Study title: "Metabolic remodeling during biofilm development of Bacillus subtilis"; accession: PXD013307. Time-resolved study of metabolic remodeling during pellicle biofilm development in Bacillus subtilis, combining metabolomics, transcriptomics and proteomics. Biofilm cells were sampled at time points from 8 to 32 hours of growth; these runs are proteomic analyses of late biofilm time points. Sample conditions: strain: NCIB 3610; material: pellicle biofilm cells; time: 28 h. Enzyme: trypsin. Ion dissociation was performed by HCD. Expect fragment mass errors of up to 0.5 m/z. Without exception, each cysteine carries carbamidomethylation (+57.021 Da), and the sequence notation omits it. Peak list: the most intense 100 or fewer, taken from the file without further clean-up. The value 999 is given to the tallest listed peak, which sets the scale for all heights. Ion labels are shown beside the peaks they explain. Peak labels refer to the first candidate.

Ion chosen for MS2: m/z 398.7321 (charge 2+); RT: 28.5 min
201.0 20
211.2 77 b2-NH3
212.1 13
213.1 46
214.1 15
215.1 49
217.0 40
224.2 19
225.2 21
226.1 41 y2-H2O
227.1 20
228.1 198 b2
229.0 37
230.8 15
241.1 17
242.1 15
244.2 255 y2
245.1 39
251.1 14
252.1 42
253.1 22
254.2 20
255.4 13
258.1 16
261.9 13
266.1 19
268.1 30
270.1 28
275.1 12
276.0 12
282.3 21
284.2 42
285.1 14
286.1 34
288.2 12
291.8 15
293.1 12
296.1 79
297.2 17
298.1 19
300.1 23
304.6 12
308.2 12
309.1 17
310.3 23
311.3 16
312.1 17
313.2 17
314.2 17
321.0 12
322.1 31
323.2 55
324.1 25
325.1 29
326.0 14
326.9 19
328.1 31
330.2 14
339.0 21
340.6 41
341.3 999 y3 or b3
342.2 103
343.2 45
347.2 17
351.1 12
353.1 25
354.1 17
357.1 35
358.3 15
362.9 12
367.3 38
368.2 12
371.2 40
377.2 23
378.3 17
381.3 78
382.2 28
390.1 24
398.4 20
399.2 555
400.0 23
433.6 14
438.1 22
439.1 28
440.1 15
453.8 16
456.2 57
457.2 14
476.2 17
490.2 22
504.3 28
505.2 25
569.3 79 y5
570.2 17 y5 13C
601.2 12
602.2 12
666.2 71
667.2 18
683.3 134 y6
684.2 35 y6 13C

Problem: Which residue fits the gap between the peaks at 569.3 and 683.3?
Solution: Observed 114.0, residue mass 114.0, matched to asparagine (N).

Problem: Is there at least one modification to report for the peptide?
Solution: No.

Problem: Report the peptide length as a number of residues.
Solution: Length: 7 residues.

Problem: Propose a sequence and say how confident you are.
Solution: LNLDPPK
Certainty: very high, 99%
Alternatives: none

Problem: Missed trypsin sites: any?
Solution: Zero.

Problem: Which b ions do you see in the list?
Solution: b2.